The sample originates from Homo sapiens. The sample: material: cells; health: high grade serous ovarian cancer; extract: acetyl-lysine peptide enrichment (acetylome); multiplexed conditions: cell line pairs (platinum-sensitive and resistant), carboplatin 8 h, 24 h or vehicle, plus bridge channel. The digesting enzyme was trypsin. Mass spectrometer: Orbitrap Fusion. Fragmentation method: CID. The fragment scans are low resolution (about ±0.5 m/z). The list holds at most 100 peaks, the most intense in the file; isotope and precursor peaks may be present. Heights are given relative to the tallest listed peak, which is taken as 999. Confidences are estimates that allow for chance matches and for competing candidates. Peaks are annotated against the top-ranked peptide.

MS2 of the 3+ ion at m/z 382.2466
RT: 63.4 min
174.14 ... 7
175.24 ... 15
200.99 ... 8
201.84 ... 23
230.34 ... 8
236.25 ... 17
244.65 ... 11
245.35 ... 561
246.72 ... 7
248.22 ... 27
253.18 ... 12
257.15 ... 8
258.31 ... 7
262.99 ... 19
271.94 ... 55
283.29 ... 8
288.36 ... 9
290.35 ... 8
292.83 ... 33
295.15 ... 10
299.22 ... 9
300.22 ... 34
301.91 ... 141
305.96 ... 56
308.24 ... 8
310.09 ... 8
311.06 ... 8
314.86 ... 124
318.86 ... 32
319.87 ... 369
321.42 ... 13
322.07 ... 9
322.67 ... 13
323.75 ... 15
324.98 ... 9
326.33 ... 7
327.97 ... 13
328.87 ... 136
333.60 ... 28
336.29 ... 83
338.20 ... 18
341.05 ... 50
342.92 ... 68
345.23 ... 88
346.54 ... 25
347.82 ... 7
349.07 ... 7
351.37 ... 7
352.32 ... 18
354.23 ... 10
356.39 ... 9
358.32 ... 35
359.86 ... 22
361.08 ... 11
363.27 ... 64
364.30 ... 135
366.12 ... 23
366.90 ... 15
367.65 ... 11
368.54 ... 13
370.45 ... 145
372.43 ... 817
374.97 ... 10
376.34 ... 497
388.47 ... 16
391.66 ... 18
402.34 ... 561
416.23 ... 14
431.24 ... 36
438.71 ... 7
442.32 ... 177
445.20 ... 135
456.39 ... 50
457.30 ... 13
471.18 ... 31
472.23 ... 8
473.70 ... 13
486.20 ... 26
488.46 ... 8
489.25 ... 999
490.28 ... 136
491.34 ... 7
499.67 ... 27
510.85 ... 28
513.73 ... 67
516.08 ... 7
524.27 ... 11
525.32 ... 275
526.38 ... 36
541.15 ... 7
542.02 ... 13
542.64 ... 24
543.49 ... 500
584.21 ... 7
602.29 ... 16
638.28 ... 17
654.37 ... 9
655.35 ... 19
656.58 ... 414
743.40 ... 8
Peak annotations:
345.23,y2
402.34,y3
489.25,y4
245.35,y4^2
301.91,y5^2
456.39,b2
543.49,b3
656.58,b4
328.87,b4^2
372.43,b5^2
336.29,y6-H2O^2
525.32,b3-H2O
319.87,b4-H2O^2
376.34,precursor-H2O^3
457.30,b2+i
490.28,y4+i
526.38,b3-H2O+i
Proposed sequence: (tmt)-LLSISGK(ac)R
Confidence in the match: 0.99
Chemical formula: C48[13C]4H94N13[15N]O14
Calculated monoisotopic mass: 1143.7178 Da
Precursor mass error: +0.1 ppm
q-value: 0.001
From protein: Nucleophosmin (NPM1, P06748)
Residues: 135-142
Species: Homo sapiens
Neutral mass: 1143.718 Da
Stretches of unproven order: L1-L2, K7-R8